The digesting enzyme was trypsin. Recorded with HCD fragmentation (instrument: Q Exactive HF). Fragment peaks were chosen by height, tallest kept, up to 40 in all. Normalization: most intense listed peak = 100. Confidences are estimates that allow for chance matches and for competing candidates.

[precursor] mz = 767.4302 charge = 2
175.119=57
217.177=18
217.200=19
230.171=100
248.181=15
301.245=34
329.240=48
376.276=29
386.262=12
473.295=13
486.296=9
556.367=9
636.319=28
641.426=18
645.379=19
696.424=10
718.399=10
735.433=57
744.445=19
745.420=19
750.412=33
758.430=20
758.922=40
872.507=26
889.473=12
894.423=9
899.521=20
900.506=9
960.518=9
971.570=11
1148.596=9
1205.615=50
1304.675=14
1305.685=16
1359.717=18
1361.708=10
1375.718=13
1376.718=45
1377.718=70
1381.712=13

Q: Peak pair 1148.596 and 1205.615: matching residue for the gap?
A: A gap of 57.019 fits glycine (G), residue mass 57.021.

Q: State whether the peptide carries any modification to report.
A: Yes. The peptide carries the following: a TMT 6/10/11-plex tag on the N-terminus.

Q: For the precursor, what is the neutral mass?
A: In daltons, 1532.846, from (m/z − 1.00728) × 2.

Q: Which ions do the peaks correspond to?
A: 230.171: intact tag, 175.119: y1, 1205.615: y12, 329.240: b1, 758.922: prec-NH3++, 301.245: a1, 872.507: b7, 758.430: prec-H2O++, 744.445: b6, 645.379: b5, 1359.717: b12, 473.295: b3, 889.473: y8, 386.262: b2, 971.570: b8, 1148.596: y11, 960.518: y9

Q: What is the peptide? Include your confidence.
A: [TMT6plex]-VGSTAVQVTSAER [0.99]

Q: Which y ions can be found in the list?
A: y1, y8, y9, y11 and y12.

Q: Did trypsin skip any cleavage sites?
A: No site was missed.